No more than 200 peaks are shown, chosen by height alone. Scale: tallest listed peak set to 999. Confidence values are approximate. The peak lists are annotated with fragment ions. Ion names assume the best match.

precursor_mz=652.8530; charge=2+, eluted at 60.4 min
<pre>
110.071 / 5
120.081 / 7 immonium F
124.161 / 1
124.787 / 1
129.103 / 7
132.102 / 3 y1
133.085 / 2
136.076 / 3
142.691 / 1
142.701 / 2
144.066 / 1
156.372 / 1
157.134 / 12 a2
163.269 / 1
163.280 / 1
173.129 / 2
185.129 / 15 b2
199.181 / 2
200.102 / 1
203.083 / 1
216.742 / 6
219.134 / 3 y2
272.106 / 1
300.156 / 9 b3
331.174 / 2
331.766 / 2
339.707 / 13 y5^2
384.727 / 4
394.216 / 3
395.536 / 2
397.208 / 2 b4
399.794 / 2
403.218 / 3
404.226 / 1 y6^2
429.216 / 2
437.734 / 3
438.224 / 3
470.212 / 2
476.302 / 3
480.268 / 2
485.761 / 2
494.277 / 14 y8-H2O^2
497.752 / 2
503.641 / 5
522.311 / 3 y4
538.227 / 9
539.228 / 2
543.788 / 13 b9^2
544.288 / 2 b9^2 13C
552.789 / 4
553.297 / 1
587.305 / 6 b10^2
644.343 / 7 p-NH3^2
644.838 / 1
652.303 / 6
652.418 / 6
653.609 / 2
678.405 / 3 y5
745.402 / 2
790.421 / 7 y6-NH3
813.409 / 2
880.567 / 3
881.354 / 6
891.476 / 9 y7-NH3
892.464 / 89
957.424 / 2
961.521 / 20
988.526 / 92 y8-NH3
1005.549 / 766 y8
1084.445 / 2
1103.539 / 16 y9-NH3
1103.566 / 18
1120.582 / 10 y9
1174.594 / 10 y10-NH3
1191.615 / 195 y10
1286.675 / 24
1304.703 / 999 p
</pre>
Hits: {"LADPTERFRSL": "confident, 99%"}
Modified residues: none; Intensity explained: 89%; Bonds covered: 9 of 10; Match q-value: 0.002; From protein: E3 ubiquitin-protein ligase RNF187 (RNF187, Q5TA31); Location: 204-214; Observed mass: 1303.691 Da; Residues the ladder does not order: F8-R9

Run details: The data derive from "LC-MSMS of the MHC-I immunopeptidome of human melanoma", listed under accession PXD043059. The sample was sourced from Homo sapiens. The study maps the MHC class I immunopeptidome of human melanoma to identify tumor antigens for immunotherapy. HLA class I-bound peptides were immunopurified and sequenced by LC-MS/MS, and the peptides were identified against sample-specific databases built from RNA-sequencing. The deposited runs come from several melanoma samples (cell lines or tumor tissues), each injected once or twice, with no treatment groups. Conditions of this sample: extract: MHC class I immunoprecipitated peptides. There was no protease digestion in this experiment. Which instrument? orbitrap.